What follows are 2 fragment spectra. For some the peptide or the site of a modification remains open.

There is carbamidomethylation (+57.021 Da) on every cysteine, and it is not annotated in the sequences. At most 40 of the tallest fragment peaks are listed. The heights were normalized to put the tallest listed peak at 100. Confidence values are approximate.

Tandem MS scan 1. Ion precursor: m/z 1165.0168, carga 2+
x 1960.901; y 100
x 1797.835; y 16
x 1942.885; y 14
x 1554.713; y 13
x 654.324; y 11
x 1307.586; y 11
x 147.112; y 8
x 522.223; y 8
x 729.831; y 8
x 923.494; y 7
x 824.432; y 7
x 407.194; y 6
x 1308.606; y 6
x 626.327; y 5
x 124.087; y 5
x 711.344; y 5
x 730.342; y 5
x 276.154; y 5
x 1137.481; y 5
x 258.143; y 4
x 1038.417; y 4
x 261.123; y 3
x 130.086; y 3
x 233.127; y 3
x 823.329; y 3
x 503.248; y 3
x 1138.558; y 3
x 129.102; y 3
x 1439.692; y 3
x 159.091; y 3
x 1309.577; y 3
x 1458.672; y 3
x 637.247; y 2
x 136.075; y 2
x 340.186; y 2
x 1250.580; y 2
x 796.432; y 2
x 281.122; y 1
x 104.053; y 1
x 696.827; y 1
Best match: no confident match

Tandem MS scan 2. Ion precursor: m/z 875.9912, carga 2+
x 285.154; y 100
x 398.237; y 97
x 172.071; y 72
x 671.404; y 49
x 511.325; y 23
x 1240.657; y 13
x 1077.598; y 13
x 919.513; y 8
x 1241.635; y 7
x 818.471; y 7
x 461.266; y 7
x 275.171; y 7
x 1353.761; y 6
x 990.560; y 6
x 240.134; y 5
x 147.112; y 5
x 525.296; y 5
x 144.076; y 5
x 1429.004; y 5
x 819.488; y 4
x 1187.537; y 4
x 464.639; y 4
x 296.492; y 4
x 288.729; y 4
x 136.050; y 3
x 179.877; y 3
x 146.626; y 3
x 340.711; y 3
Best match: no reliable match

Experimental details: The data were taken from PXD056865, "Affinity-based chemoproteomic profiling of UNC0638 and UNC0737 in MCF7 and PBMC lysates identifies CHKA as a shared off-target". Source species: Homo sapiens. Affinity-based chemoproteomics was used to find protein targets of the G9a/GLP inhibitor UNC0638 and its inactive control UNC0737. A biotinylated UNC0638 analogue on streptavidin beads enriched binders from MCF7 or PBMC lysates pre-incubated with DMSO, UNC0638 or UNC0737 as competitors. Digestion was done with trypsin. For these measurements the instrument was Q Exactive. Fragment m/z values are singly charged equivalents where a charge could be assigned, and as recorded otherwise.